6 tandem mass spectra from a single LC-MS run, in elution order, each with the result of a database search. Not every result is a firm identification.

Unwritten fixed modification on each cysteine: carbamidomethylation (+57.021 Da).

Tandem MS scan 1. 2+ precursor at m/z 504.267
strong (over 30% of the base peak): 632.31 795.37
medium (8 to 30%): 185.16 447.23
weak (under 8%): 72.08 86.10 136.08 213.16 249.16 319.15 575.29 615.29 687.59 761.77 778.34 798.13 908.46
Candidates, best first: {"VLYGQGNTR": 0.99}
Species: Clavibacter nebraskensis
Labelled peaks: 72.08 V immonium; 86.10 L/I immonium; 136.08 Y immonium; 185.16 a2; 213.16 b2; 447.23 y4; 575.29 y5; 615.29 y6-NH3; 632.31 y6; 778.34 y7-NH3; 795.37 y7; 908.46 y8

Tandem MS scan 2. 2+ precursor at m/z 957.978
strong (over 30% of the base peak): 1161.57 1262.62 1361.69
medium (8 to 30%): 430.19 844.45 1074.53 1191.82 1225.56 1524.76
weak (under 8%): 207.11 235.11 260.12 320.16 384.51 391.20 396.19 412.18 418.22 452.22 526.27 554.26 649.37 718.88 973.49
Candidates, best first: {"AYVGYVTSTEGQQLAAEK": 0.99}
Species: Clavibacter nebraskensis
Labelled peaks: 207.11 a2; 235.11 b2; 320.16 internal-YVG; 391.20 b4; 418.22 y4; 554.26 b5; 844.45 y8; 973.49 y9; 1074.53 y10; 1161.57 y11; 1262.62 y12; 1361.69 y13; 1524.76 y14

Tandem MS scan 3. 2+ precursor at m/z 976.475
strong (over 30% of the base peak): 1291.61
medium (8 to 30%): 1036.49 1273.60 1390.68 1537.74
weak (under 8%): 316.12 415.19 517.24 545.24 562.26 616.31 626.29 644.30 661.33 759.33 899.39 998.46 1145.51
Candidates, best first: {"NSNVFVPGTPNYEASVEK": 0.90}
Species: Clavibacter nebraskensis
Labelled peaks: 316.12 b3; 415.19 b4; 545.24 b5-NH3; 562.26 b5; 644.30 b6-NH3; 661.33 b6; 1036.49 y9; 1291.61 y12; 1390.68 y13; 1537.74 y14

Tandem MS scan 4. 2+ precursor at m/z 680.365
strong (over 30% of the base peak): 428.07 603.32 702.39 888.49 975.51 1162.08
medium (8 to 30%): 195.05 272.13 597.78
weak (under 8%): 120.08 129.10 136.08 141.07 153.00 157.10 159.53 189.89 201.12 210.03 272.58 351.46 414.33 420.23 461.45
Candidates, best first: {"GVDISSVVGTGVGGR": 0.90}
Species: Clavibacter nebraskensis
Labelled peaks: 129.10 a2; 157.10 b2; 201.12 internal-IS; 272.13 b3; 603.32 y7; 702.39 y8; 888.49 y10; 975.51 y11

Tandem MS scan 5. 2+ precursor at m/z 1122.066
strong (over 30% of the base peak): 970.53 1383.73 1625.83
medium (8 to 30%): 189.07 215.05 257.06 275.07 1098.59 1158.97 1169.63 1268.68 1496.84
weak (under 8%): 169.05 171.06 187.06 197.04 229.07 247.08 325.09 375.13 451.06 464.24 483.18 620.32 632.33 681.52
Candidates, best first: {"SSDGTAVEIDVAQPVAAELQSR": 0.90}
Species: Clavibacter nebraskensis
Labelled peaks: 632.33 y5; 970.53 y9; 1098.59 y10; 1169.63 y11; 1268.68 y12; 1383.73 y13; 1625.83 y15

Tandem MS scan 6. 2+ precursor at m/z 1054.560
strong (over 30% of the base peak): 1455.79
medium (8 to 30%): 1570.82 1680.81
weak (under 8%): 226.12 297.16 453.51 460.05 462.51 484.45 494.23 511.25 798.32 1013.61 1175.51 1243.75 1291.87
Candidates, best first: {"AAPQAVDPASAEQSLLVWVR": 0.60}
Labelled peaks: 226.12 internal-PQ; 297.16 internal-APQ; 511.25 internal-PQAVD; 1455.79 y13; 1570.82 y14

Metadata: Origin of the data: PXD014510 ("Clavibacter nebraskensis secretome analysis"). Origin (species): Clavibacter nebraskensis NCPPB 2581. Secretomes of a highly aggressive and a weakly aggressive Clavibacter nebraskensis strain were compared after growth in host (corn) and non-host (tomato) xylem sap. The design crosses two strains with two xylem sap media, with biological replicates, analysed by bottom-up proteomics. Sample details: material: bacterial secretome; strain: DOAB232 (weakly aggressive); medium: tomato xylem sap (non-host). Peptides were generated by digestion with trypsin. For these measurements the instrument was Q Exactive.